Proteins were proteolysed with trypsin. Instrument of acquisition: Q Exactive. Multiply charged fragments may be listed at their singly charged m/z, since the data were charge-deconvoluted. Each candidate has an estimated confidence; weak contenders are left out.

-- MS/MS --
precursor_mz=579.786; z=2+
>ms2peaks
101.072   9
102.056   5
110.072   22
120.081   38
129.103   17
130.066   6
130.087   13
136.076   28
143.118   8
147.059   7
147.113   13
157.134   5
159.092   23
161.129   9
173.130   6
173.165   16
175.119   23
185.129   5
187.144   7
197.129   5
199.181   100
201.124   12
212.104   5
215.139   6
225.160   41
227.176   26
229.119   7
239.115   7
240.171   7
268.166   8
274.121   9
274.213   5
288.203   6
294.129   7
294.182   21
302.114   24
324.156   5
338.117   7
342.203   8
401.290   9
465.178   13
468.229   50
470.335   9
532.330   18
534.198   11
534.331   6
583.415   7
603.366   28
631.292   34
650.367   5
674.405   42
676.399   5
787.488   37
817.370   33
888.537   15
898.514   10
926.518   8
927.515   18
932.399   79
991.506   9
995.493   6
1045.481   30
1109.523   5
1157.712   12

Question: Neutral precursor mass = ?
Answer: 1157.557 Da = 2 × (m/z − 1.00728).

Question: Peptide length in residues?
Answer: 8 residues long.

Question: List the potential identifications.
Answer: ILDWYC(+71.04)FK [high]

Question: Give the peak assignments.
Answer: 199.181 a2 | 932.399 y6 | 468.229 y3 | 120.081 Imm-F | 631.292 y4 | 817.370 y5 | 1045.481 y7 | 136.076 Imm-Y | 227.176 b2 | 302.114 int. DW | 159.092 Imm-W | 294.182 y2 | 129.103 y1-H2O | 465.178 int. DWY | 130.087 y1-NH3 | 147.113 y1 | 201.124 int. LD-CO | 274.121 int. DW-CO | 342.203 b3 | 338.117 int. YC(+71.04) | 229.119 int. LD